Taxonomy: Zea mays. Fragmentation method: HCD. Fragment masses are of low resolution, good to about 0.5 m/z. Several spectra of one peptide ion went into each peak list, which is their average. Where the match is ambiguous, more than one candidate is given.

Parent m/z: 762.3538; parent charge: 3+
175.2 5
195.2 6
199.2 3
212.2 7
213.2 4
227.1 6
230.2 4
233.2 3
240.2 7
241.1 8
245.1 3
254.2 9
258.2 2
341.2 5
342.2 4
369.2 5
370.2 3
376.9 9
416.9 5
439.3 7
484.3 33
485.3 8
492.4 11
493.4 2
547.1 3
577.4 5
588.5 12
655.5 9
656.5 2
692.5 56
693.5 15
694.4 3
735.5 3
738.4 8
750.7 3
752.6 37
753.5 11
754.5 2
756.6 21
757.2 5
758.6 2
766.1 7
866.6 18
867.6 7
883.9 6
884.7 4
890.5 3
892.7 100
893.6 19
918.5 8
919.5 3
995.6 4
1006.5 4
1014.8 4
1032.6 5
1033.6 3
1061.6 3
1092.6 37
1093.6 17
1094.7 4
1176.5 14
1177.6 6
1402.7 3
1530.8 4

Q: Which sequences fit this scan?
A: QEEDPRPPEDPENPYGFLR, probability 0.99

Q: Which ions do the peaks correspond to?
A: 175.2 -> y1; 492.4 -> y4; 655.5 -> y5; 752.6 -> y6; 376.9 -> y6(2+); 866.6 -> y7; 995.6 -> y8; 1092.6 -> y9; 547.1 -> y9(2+); 1530.8 -> y13; 766.1 -> y13(2+); 892.7 -> y15(2+); 1014.8 -> y17(2+); 258.2 -> b2; 735.5 -> y6-NH3; 240.2 -> b2-H2O; 241.1 -> b2-NH3; 369.2 -> b3-H2O; 484.3 -> b4-H2O; 738.4 -> b6-NH3; 1061.6 -> b9-NH3; 1176.5 -> b10-NH3; 588.5 -> b10-H2O(2+); 1402.7 -> b12-NH3; 758.6 -> b13-H2O(2+); 230.2 -> a2; 756.6 -> precursor-H2O(3+); 493.4 -> y4 iso1; 656.5 -> y5 iso1; 753.5 -> y6 iso1; 867.6 -> y7 iso1; 1093.6 -> y9 iso1; 1177.6 -> b10-NH3 iso1

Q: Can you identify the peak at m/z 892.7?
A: m/z: 892.7 | Ion: y15(2+) | Description: the last 15 residues (PRPPEDPENPYGFLR), charge 2+